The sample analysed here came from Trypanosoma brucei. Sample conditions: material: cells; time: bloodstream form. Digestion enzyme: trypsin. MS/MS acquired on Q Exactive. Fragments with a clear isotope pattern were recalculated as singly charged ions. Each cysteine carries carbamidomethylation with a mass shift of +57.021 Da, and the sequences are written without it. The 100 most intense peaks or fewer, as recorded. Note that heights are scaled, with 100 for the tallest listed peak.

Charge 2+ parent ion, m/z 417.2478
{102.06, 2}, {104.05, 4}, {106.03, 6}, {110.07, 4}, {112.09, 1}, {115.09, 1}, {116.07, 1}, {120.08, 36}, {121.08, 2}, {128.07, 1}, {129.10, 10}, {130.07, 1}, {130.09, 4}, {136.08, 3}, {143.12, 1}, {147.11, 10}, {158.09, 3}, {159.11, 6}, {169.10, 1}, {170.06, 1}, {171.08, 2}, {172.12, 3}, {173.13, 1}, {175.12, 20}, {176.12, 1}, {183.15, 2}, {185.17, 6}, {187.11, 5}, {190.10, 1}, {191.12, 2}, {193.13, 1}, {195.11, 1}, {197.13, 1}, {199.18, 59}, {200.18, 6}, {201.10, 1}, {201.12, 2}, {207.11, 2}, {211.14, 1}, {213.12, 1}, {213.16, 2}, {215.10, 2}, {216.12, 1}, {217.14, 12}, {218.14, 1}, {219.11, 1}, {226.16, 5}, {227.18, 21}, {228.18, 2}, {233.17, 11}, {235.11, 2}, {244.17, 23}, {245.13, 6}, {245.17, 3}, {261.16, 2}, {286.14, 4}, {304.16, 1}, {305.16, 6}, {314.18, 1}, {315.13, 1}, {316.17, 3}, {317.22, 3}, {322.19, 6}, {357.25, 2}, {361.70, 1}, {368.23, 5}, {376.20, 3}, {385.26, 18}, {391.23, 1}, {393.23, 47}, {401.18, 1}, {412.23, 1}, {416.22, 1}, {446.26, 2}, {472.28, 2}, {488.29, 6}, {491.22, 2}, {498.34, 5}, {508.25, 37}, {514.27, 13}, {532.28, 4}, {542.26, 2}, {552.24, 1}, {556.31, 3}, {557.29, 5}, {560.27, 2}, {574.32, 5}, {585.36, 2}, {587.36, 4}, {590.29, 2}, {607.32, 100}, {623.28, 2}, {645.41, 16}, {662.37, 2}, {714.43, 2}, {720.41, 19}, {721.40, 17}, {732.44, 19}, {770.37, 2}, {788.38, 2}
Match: LLVDAFR
Certainty: 0.99
Formula: C39H64N10O10
Calculated monoisotopic mass: 832.4807 Da
Error: +0.4 ppm
Bonds covered: 6 of 6
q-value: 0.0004
From protein: EF-hand domain-containing family member C2 (Tb05.26K5.190, Q57ZX1)
Protein positions: 557-563
Precursor neutral mass: 832.481 Da
Residues the ladder does not order: none
Interpreted peaks: y5+ 607.32; a2+ 199.18; y3+ 393.23; y4+ 508.25; Imm-F 120.08; b2+ 227.18; y1+ 175.12; y6+ 720.41; y2-NH3+ 305.16; a2+ 13C 200.18; int(LV-CO) 185.17; y2+ 322.19; int(VD-CO) 187.11; int(VDA) 286.14; y1-NH3+ 158.09; y3-NH3+ 376.20; int(LV) 213.16; Imm-F 13C 121.08; b2+ 13C 228.18; int(VD) 215.10; int(AF-CO) 191.12; y5-NH3+ 590.29; y4-NH3+ 491.22; Imm-R-NH3 112.09; y1+ 13C 176.12; int(AF) 219.11; y5++ 304.16